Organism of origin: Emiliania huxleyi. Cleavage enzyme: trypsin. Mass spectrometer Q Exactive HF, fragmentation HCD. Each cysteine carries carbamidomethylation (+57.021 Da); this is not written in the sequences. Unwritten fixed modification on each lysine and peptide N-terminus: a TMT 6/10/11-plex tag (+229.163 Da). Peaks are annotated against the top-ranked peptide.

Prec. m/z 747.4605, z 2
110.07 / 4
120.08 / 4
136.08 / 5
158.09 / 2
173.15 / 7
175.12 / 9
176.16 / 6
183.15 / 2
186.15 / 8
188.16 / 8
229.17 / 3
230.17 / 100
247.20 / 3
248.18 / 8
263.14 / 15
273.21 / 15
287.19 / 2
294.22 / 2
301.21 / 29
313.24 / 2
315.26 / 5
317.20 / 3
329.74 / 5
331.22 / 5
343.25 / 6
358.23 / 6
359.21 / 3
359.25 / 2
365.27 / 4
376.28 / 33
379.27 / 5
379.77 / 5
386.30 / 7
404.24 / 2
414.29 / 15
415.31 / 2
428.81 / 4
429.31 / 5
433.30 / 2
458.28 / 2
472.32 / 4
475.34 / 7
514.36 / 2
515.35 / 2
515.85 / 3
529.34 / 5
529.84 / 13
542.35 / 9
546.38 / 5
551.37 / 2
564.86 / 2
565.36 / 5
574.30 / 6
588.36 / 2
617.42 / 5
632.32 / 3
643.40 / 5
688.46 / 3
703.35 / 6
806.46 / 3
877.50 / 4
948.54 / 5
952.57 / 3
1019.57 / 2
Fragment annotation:
| m/z | ion |
|---|---|
| 136.08 | imm. Y |
| 230.17 | cleaved tag |
| 273.21 | a1 |
| 301.21 | b1 |
| 359.25 | y1-NH3 |
| 376.28 | y1 |
| 386.30 | a2 |
| 414.29 | b2 |
| 475.34 | y2 |
| 514.36 | a3 |
| 542.35 | b3 |
| 546.38 | y3 |
| 588.36 | y9-H2O²⁺ |
| 617.42 | y4 |
| 643.40 | b4 |
| 688.46 | y5 |
| 806.46 | b5 |
| 877.50 | b6 |
| 948.54 | b7 |
| 952.57 | y7 |
| 1019.57 | b8 |
Proposed sequence: AIQTYAAAVK (very strong, 99%)
Elemental formula: C63[13C]8H118N14[15N]2O18
Precursor error: +3.0 ppm
Matched intensity: 57%
Backbone bonds with an ion: 9 of 9
Protein: Suppressor of forked domain-containing protein (EHUX00137_LOCUS27434, A0A7S3SWE3)
Neutral mass: 1492.906 Da
Residues the ladder does not order: none